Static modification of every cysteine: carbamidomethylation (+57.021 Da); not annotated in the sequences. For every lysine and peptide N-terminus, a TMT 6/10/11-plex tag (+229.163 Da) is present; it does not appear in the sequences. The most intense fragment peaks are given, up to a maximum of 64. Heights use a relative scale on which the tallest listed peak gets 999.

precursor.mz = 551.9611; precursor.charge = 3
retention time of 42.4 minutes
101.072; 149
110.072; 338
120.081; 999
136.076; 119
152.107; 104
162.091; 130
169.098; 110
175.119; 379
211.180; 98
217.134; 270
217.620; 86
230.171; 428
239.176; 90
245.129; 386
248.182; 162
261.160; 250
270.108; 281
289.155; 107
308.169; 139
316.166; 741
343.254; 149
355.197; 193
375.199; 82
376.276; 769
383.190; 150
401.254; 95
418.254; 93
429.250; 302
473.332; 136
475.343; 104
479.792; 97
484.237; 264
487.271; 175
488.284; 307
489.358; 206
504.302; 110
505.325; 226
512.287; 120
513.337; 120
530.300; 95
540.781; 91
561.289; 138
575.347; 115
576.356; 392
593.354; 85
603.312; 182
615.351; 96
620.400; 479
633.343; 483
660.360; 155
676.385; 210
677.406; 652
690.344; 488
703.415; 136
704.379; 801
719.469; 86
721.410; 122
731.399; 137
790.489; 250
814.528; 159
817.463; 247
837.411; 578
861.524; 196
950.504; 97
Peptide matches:
- STSQALFSDLAER	0.99
Calculated mass: 1652.8573 Da
Precursor mass error: +2.5 ppm
Bond coverage: 9 of 12
Annotated peaks: 175.12 y1+, 375.20 y3+, 488.28 y4+, 603.31 y5+, 690.34 y6+, 837.41 y7+, 950.50 y8+, 418.25 b2+, 633.34 b4+, 704.38 b5+, 817.46 b6+, 487.27 b3-H2O+, 676.39 a5+, 101.07 imm Q, 120.08 imm F, 230.17 intact tag

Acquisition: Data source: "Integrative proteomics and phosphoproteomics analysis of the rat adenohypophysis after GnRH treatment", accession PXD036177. Material from Rattus norvegicus was analysed. Sample details: material: adenohypophysis; multiplexed conditions: negative control and GnRH (gonadorelin) treated. The proteins had been digested by trypsin. The spectra come from Q Exactive HF, and fragmentation was by HCD.